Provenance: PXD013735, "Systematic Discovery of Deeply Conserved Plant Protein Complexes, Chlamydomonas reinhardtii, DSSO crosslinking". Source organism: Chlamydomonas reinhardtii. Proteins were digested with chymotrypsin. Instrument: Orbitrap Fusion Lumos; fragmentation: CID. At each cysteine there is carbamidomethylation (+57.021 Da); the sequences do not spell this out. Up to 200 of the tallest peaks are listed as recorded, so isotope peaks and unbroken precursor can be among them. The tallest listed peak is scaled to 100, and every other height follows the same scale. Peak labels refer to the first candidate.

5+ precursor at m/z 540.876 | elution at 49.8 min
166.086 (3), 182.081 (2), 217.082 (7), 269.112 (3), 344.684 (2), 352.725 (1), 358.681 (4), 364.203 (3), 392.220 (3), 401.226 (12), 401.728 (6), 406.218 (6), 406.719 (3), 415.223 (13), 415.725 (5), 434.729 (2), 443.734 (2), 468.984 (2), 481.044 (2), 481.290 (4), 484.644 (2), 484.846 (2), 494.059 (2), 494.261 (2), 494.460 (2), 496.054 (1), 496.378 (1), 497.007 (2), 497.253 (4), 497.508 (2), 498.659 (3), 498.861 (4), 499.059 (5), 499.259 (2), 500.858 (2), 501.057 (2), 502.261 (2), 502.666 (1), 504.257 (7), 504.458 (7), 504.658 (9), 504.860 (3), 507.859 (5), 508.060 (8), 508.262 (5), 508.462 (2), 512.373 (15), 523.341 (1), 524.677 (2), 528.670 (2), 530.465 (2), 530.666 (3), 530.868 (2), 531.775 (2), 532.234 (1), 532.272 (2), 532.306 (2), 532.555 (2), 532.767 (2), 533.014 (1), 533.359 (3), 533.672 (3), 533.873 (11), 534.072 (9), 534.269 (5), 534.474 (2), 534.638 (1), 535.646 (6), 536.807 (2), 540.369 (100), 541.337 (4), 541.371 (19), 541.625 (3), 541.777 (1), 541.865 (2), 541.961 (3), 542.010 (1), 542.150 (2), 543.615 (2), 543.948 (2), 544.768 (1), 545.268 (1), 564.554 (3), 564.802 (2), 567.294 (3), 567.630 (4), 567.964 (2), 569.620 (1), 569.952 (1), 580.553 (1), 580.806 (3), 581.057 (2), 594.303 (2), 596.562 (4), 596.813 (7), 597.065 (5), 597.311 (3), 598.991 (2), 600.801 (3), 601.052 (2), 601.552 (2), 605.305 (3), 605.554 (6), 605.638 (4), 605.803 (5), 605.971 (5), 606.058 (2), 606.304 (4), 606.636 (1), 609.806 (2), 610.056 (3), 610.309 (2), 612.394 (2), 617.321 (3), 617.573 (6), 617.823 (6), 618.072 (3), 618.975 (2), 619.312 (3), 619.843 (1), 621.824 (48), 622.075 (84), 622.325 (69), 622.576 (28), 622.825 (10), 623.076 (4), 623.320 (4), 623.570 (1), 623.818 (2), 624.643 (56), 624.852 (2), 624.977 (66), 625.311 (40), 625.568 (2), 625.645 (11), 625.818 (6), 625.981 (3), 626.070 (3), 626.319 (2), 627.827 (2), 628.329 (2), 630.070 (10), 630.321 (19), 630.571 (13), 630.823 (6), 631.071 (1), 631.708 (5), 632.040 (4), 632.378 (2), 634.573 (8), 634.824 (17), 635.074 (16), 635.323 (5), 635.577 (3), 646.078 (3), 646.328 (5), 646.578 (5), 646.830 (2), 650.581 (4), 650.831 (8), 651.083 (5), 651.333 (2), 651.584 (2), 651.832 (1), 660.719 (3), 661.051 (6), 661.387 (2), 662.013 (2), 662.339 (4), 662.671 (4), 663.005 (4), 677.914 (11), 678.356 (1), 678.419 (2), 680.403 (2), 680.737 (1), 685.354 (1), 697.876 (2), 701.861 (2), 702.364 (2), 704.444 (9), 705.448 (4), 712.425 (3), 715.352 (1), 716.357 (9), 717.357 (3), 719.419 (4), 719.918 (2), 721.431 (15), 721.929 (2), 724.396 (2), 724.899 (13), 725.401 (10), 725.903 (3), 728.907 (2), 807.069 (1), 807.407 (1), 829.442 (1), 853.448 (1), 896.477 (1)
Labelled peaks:
166.086: y(1)
217.082: b(2)
358.681: b(6)^2
406.218: b(7)-H2O^2
406.719: b(7)-H2O^2 iso1
415.223: b(7)^2
415.725: b(7)^2 iso1
434.729: b(8)-H2O^2
443.734: b(8)^2
543.615: y(14)^3
543.948: y(14)^3 iso1
544.768: y(9)^2
545.268: y(9)^2 iso1
567.294: y(15)^3
567.630: y(15)^3 iso1
567.964: y(15)^3 iso2
594.303: y(10)^2
605.638: y(16)^3
605.971: y(16)^3 iso1
606.304: y(16)^3 iso2
606.636: y(16)^3 iso3
624.643: y(17)^3
624.977: y(17)^3 iso1
625.311: y(17)^3 iso2
625.645: y(17)^3 iso3
662.339: y(18)^3
662.671: y(18)^3 iso1
663.005: y(18)^3 iso2
715.352: y(12)^2
716.357: b(6)
717.357: b(6) iso1
829.442: b(7)
Interpretation: TDTERLIGDAAKNQVAM[Oxidation]NPRHTVF (confidence 0.90)
Modified residues: oxidation on M17 | Cleavages seen: 10 of 23